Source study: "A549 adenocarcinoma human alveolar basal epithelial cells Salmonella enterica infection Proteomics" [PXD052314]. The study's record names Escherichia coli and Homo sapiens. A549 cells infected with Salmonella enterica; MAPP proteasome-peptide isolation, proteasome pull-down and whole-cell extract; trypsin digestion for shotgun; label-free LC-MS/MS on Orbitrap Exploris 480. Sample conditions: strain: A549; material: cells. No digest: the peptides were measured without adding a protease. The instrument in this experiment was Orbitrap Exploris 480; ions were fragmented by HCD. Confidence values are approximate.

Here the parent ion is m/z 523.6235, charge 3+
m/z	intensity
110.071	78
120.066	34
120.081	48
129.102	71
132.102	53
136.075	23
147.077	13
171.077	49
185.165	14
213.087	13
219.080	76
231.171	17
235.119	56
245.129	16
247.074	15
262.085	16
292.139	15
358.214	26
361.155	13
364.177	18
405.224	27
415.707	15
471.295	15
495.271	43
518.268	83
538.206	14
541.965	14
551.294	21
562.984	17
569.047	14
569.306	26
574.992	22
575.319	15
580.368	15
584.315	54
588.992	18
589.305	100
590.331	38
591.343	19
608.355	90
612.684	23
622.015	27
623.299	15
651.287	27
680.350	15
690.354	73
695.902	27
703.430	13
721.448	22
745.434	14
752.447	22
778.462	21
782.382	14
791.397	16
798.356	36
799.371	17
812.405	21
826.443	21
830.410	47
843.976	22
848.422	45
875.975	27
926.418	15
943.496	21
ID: HPFLLLGTTANRTQ (99%)
Chemical formula: C70H113N21O20
Calculated monoisotopic mass: 1567.8471 Da
Mass error: +1.0 ppm
Matched intensity: 44%
Backbone bonds with an ion: 9 of 13
Taxon: Homo sapiens
Neutral mass: 1567.849 Da
Residues the ladder does not order: H1-P2, F3-L4, N11-T13
Identified fragments:
110.07 → Imm-H
120.08 → Imm-F
147.08 → y1
235.12 → b2
245.13 → int. PF
358.21 → int. PFL
364.18 → b3-H2O
415.71 → y8-H2O++
471.30 → int. PFLL
495.27 → b4
518.27 → y4
589.31 → y5
608.36 → b5
690.35 → y6
703.43 → b6-H2O
778.46 → b7
791.40 → y7
830.41 → y8-H2O
848.42 → y8
943.50 → y9-H2O